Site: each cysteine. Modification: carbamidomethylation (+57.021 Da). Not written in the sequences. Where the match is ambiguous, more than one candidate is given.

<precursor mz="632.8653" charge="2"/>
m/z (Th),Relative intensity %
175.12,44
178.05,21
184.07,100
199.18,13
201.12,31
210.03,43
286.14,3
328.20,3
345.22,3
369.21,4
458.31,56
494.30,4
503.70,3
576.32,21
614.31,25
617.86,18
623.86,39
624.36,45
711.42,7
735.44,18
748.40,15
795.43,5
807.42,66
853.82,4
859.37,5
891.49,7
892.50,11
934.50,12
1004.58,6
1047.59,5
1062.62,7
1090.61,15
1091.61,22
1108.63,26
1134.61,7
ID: none found

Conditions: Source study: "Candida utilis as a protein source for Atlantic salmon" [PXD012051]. Sampled organism(s): Salmo salar. Sample details: material: blood plasma. The peptides result from digestion with trypsin. The peptides were measured on Q Exactive.